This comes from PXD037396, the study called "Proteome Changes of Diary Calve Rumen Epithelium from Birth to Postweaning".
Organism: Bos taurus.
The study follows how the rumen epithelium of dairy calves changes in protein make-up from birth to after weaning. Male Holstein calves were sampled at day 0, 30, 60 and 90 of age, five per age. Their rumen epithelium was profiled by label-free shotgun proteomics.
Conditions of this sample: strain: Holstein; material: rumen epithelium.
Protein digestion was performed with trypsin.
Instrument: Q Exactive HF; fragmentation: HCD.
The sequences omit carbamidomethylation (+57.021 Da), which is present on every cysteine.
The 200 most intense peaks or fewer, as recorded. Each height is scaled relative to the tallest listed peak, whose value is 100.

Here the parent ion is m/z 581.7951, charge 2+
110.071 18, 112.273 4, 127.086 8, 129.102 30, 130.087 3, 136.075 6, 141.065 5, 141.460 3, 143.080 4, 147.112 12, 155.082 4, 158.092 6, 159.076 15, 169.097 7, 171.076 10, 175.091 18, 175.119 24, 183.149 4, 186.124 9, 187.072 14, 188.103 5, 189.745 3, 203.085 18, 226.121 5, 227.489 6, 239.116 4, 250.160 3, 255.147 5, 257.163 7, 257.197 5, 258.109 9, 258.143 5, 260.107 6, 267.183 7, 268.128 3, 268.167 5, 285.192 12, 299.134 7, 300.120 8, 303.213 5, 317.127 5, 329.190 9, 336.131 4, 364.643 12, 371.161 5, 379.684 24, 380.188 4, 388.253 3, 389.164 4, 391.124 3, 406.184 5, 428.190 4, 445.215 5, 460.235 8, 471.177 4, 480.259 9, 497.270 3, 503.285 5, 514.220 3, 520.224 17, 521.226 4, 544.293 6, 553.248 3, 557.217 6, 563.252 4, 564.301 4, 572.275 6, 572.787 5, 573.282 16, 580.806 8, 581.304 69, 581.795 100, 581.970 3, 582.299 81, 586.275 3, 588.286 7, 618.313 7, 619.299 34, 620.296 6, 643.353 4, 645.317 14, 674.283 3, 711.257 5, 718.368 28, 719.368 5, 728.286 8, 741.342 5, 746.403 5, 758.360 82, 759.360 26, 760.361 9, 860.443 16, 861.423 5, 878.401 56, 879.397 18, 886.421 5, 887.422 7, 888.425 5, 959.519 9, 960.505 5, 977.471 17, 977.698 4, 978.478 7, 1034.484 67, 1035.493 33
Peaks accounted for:
* 175.119 = y1
* 406.184 = y3
* 520.224 = y4
* 619.299 = y5
* 718.368 = y6
* 878.401 = y7
* 977.471 = y8
* 1034.484 = y9
* 186.124 = b2
* 285.192 = b3
* 445.215 = b4
* 544.293 = b5
* 643.353 = b6
* 158.092 = y1-NH3
* 389.164 = y3-NH3
* 169.097 = b2-NH3
* 267.183 = b3-H2O
* 268.167 = b3-NH3
* 428.190 = b4-NH3
* 257.197 = a3
* 572.787 = prec-H2O²⁺
* 573.282 = prec-NH3²⁺
* 581.795 = prec²⁺
* 317.127 = int. GVC
* 521.226 = y4 iso1
* 582.299 = prec²⁺ iso1
* 719.368 = y6 iso1
* 879.397 = y7 iso1
* 978.478 = y8 iso1
* 1035.493 = y9 iso1
Suggested sequence: KGVCVVNCAR (prob. 99%)
PTMs: only the fixed ones; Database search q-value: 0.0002; Source protein: D-3-phosphoglycerate dehydrogenase (PHGDH, Q5EAD2); Protein positions: 227-236; Precursor neutral mass: 1161.576 Da; Order not shown by the fragments: C8-A9